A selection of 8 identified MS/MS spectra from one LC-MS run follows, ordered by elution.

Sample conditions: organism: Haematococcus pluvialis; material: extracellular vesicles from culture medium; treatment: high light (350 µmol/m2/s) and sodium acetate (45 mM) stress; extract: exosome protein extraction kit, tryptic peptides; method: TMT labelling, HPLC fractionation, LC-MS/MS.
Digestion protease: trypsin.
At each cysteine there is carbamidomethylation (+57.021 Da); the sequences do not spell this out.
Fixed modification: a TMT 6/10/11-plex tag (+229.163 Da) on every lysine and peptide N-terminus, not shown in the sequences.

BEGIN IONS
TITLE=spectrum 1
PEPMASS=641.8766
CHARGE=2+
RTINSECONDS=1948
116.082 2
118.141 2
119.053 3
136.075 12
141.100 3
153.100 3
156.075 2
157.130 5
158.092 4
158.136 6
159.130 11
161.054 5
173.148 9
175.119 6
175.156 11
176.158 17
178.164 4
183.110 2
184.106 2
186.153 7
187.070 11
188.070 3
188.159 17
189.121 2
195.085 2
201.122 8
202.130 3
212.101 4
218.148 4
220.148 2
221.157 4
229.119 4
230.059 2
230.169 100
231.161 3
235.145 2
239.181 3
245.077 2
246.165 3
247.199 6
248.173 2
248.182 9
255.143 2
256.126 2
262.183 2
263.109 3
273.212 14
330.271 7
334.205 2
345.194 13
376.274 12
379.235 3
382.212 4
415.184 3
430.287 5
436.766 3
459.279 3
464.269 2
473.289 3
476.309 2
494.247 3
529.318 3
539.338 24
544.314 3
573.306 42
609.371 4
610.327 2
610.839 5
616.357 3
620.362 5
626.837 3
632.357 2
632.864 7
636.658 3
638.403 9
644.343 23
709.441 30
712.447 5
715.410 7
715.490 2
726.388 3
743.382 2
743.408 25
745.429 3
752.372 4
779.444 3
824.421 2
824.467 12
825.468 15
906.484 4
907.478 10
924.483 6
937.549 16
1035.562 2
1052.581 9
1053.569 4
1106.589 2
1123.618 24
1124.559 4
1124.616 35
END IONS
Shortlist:
- DIDAVYK picked at isotope +1 (prob. 99%)
Formula: C53[13C]8H98N10[15N]2O17
Share of listed intensity explained: 46%
Measured neutral mass: 1281.739 Da (M+1 peak)
Fragment ions: [(230.169, "cleaved tag"), (573.306, "b3"), (709.441, "y4"), (743.408, "b5"), (539.338, "y2"), (644.343, "b4"), (937.549, "y6"), (825.468, "y5 M+1"), (345.194, "b1"), (376.274, "y1"), (824.467, "y5"), (136.075, "imm(Y)"), (638.403, "y3"), (715.410, "a5"), (632.864, "p-NH3^2"), (430.287, "a2"), (906.484, "b6")]

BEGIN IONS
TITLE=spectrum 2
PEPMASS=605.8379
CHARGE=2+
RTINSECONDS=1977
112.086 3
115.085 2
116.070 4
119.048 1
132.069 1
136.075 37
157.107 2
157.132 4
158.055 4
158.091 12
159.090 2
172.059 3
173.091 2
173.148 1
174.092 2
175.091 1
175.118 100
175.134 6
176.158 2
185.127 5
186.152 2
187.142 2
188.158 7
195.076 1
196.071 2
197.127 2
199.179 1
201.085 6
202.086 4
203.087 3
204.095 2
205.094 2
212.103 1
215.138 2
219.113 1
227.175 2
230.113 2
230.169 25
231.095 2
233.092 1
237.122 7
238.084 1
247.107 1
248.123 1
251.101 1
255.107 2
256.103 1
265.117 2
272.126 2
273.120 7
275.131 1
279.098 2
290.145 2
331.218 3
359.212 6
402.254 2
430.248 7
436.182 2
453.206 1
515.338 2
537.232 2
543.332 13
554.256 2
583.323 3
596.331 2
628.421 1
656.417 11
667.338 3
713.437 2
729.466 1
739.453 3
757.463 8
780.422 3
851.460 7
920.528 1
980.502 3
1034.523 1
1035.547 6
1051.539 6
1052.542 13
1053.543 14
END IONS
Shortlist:
- EALLTYDR picked at isotope +1 (prob. 99%)
Formula: C51[13C]4H89N12[15N]O17
Share of listed intensity explained: 73%
Measured neutral mass: 1209.661 Da (M+1 peak)
Fragment ions: [(175.118, "y1"), (136.075, "imm(Y)"), (230.169, "cleaved tag"), (543.332, "b3"), (158.091, "y1-NH3"), (656.417, "b4"), (757.463, "b5"), (430.248, "b2"), (237.122, "int. TY-CO"), (273.120, "y2-NH3"), (851.460, "y7"), (1035.547, "b7"), (359.212, "b1"), (185.127, "int. AL"), (157.132, "int. AL-CO"), (739.453, "b5-H2O"), (331.218, "a1"), (780.422, "y6"), (112.086, "imm(R-NH3)"), (667.338, "y5"), (554.256, "y4"), (436.182, "y3-NH3"), (596.331, "p-H2O^2"), (515.338, "a3"), (215.138, "int. LT"), (279.098, "int. YD"), (290.145, "y2"), (187.142, "int. LT-CO"), (402.254, "a2"), (537.232, "y4-NH3"), (227.175, "int. LL"), (197.127, "int. LT-H2O"), (265.117, "int. TY"), (157.107, "y1-H2O"), (199.179, "int. LL-CO"), (729.466, "a5"), (628.421, "a4"), (920.528, "b6"), (251.101, "int. YD-CO"), (247.107, "int. TY-H2O"), (453.206, "y3")]

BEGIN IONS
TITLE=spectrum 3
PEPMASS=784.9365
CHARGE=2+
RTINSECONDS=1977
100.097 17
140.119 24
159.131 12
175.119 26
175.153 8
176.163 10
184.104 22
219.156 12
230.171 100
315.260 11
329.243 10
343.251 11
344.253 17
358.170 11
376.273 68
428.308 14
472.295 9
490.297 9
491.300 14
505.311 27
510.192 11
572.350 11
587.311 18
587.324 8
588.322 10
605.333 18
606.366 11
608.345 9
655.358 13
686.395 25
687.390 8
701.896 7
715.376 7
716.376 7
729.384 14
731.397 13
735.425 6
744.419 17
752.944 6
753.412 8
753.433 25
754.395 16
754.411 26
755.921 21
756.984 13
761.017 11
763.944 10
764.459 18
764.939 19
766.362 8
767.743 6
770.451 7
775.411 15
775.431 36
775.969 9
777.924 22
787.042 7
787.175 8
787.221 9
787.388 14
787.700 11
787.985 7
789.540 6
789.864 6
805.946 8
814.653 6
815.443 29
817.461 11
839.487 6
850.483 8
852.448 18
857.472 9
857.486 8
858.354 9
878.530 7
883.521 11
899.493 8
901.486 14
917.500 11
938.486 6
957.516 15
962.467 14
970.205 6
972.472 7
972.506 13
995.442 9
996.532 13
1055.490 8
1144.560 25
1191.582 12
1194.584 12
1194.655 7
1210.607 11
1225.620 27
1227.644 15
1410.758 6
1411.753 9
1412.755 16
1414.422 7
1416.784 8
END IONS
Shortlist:
- ITQNEFTEK picked at isotope +1 (prob. 99%)
Formula: C64[13C]8H116N14[15N]2O22
Share of listed intensity explained: 29%
Measured neutral mass: 1567.858 Da (M+1 peak)
Fragment ions: [(230.171, "cleaved tag"), (376.273, "y1"), (775.431, "p-H2O^2"), (815.443, "b5"), (505.311, "y2"), (1225.620, "y8"), (753.433, "y4"), (686.395, "b4"), (996.532, "y6"), (315.260, "a1"), (343.251, "b1"), (572.350, "b3"), (606.366, "y3"), (735.425, "y4-H2O")]

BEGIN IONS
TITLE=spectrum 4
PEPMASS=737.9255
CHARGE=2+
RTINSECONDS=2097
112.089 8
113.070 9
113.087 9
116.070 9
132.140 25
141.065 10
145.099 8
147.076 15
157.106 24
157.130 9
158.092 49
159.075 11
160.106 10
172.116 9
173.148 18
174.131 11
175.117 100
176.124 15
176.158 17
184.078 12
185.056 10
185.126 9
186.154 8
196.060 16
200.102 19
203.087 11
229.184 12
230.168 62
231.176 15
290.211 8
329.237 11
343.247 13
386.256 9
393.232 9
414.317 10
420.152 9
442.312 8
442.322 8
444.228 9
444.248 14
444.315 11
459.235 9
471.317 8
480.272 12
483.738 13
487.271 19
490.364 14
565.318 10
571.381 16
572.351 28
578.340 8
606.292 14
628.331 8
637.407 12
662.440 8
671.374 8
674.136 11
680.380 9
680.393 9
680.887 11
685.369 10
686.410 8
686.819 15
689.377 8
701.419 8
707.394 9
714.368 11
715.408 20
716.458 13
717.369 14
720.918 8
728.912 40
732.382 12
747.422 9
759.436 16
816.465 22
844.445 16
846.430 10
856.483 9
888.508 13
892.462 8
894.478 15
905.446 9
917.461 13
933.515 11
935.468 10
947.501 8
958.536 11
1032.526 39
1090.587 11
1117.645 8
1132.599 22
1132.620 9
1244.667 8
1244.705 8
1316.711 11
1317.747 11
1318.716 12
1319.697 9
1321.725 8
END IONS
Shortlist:
- IVSTEGAALVER picked at isotope +1 (prob. 99%)
Formula: C61[13C]4H113N16[15N]O21
Share of listed intensity explained: 31%
Measured neutral mass: 1473.836 Da (M+1 peak)
Fragment ions: [(175.117, "y1"), (230.168, "cleaved tag"), (158.092, "y1-NH3"), (728.912, "p-NH3^2"), (1032.526, "y10"), (157.106, "y1-H2O"), (816.465, "b6"), (715.408, "y7"), (200.102, "int. GAA"), (844.445, "y8"), (759.436, "b5"), (343.247, "b1"), (958.536, "b8"), (442.322, "b2")]

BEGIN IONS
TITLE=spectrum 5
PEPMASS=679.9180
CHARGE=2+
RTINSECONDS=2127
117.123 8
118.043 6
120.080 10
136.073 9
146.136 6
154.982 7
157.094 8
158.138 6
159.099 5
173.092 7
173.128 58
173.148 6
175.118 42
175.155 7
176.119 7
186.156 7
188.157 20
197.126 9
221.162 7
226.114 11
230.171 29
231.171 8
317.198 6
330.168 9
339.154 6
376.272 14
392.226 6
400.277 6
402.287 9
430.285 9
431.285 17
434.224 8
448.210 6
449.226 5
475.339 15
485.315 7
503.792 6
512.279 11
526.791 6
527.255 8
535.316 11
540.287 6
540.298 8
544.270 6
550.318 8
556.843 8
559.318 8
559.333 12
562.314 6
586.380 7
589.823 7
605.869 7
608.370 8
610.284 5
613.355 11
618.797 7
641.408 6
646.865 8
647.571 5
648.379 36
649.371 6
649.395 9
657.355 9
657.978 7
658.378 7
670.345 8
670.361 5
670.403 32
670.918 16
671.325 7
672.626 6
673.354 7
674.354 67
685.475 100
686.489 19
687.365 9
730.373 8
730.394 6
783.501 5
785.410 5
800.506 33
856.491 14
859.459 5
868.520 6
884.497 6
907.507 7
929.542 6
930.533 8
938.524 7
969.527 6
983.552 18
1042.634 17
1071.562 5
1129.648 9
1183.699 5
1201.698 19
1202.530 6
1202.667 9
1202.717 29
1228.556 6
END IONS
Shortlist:
- SLEDPIVK (prob. 98%)
Formula: C56[13C]8H109N11[15N]2O18
Share of listed intensity explained: 31%
Measured neutral mass: 1357.821 Da
Fragment ions: [(685.475, "y4"), (674.354, "b4"), (800.506, "y5"), (230.171, "cleaved tag"), (983.552, "b7"), (1042.634, "y7"), (670.918, "p-H2O^2"), (475.339, "y2"), (856.491, "a6"), (376.272, "y1"), (559.333, "b3"), (430.285, "b2"), (402.287, "a2"), (884.497, "b6"), (929.542, "y6"), (317.198, "b1")]

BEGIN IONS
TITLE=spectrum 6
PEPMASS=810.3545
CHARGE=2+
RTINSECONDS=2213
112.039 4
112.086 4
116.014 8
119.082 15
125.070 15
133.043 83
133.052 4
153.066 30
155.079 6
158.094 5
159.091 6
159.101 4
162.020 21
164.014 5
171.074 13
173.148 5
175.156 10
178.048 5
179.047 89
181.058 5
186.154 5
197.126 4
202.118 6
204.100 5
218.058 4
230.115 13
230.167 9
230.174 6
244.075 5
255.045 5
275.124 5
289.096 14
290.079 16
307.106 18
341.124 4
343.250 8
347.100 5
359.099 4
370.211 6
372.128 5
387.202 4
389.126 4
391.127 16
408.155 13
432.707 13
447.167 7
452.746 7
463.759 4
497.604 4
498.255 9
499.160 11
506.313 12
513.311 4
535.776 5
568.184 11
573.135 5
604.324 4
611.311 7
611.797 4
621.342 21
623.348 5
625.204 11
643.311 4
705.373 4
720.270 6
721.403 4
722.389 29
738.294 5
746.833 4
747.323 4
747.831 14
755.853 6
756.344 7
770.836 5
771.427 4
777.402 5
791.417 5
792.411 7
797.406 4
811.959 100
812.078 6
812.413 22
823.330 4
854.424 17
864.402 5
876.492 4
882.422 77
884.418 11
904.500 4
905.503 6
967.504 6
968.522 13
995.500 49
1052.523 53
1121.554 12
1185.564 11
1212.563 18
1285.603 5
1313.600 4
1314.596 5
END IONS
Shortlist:
- IYDTCIGCTQC (prob. 99%)
Formula: C63[13C]4H107N16[15N]O23S3
Share of listed intensity explained: 50%
Measured neutral mass: 1618.694 Da
Fragment ions: [(179.047, "y1"), (133.043, "imm(C(cam))"), (882.422, "b5"), (1052.523, "b7"), (995.500, "b6"), (722.389, "b4"), (621.342, "b3"), (307.106, "y2"), (1212.563, "b8"), (854.424, "a5"), (290.079, "y2-NH3"), (391.127, "y3-NH3"), (289.096, "y2-H2O"), (408.155, "y3"), (506.313, "b2"), (568.184, "y4"), (625.204, "y5"), (230.167, "cleaved tag"), (343.250, "b1"), (447.167, "int. GCTQ"), (967.504, "a6"), (720.270, "y6-H2O"), (864.402, "b5-H2O"), (738.294, "y6"), (1285.603, "a9"), (1314.596, "b9 M+1"), (1313.600, "b9")]

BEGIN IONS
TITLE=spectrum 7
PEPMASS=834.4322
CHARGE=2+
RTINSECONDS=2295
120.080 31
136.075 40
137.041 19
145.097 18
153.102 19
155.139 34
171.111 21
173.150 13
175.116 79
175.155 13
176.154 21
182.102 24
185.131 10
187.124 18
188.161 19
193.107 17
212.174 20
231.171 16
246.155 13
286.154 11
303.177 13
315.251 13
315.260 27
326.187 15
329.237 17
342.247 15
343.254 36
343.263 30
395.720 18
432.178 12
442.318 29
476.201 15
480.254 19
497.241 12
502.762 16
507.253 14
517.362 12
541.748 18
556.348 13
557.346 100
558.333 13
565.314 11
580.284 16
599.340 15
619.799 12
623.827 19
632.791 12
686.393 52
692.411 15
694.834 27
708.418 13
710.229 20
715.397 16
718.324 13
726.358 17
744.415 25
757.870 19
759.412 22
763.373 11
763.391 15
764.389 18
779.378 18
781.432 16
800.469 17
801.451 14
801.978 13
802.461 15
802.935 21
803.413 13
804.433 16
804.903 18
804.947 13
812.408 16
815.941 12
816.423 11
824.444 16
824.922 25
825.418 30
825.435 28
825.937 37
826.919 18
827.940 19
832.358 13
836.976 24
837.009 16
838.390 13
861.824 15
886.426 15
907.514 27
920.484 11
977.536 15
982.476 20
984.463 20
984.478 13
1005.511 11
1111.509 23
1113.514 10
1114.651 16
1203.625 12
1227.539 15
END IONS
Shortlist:
- LVDEGFNPTYGAR (prob. 99%)
Formula: C72[13C]4H115N18[15N]O23
Share of listed intensity explained: 28%
Measured neutral mass: 1666.850 Da
Fragment ions: [(557.346, "b3"), (175.116, "y1"), (686.393, "b4"), (136.075, "imm(Y)"), (825.937, "p-H2O^2 M+1"), (343.254, "b1"), (120.080, "imm(F)"), (442.318, "b2"), (825.435, "p-H2O^2"), (315.260, "a1"), (1111.509, "y10"), (982.476, "y9"), (246.155, "y2"), (303.177, "y3"), (286.154, "y3-NH3")]

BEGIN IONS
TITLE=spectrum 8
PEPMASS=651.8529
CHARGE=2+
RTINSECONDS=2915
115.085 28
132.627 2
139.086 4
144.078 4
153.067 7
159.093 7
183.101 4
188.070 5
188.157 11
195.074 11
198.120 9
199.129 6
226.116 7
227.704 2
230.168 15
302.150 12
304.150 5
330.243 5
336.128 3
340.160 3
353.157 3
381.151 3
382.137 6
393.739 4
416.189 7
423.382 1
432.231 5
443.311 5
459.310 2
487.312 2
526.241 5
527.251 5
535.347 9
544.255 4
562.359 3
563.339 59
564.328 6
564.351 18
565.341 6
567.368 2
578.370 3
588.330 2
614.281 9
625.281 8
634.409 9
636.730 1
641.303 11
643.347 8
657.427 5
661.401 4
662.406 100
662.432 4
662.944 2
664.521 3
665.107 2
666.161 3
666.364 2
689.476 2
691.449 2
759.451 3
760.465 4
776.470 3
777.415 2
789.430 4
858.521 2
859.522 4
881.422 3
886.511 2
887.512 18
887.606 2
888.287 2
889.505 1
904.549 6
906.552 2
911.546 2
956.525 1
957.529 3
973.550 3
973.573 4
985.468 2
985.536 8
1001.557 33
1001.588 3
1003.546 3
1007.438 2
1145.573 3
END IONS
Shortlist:
- VAYVPQNPW (prob. 95%)
Formula: C60[13C]4H92N13[15N]O15
Share of listed intensity explained: 52%
Measured neutral mass: 1301.691 Da
Fragment ions: [(662.406, "b4"), (563.339, "b3"), (1001.557, "b7"), (887.512, "b6"), (230.168, "cleaved tag"), (302.150, "y2"), (641.303, "y5"), (634.409, "a4"), (535.347, "a3"), (643.347, "p-NH3^2"), (416.189, "y3"), (226.116, "int. PQ"), (159.093, "imm(W)"), (526.241, "y4-H2O"), (544.255, "y4"), (859.522, "a6"), (759.451, "b5"), (340.160, "int. PQN")]